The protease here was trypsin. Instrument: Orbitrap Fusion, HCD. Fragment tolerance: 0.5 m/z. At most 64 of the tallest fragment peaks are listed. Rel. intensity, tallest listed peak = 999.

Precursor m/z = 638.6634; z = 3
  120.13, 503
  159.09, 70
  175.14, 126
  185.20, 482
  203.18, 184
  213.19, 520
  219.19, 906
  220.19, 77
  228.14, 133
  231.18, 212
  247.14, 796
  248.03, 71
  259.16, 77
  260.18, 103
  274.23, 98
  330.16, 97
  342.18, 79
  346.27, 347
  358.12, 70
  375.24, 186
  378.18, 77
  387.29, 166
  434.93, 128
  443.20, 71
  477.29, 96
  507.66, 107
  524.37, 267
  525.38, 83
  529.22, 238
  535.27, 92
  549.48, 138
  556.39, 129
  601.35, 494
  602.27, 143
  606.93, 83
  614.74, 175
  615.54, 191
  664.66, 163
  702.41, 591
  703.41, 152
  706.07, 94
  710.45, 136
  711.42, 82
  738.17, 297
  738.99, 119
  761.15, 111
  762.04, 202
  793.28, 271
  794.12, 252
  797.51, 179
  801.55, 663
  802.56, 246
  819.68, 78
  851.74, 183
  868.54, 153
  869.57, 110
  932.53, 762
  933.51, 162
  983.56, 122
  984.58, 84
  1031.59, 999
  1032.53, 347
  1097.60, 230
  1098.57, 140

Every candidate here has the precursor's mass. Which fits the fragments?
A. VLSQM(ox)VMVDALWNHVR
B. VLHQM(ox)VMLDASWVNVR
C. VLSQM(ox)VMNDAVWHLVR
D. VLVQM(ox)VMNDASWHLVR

The answer is D. Matched b and y ion counts: 6 for A, 4 for B, 7 for C and 17 for D.

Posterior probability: 95%
Close rivals: VLVQMVM(ox)NDASWHLVR (5%)
Peaks accounted for for the first candidate: [(159.09, "imm W"), (175.14, "y1"), (185.20, "a2"), (213.19, "b2"), (274.23, "y2"), (387.29, "y3"), (434.93, "y7^2"), (524.37, "y4"), (525.38, "y4 13C"), (535.27, "y13^3"), (549.48, "y9^2"), (614.74, "y10^2"), (664.66, "y11^2"), (710.45, "y5"), (711.42, "y5 13C"), (738.17, "y12^2"), (797.51, "y6"), (851.74, "y14^2"), (868.54, "y7"), (869.57, "y7 13C"), (983.56, "y8"), (984.58, "y8 13C"), (1097.60, "y9"), (1098.57, "y9 13C")]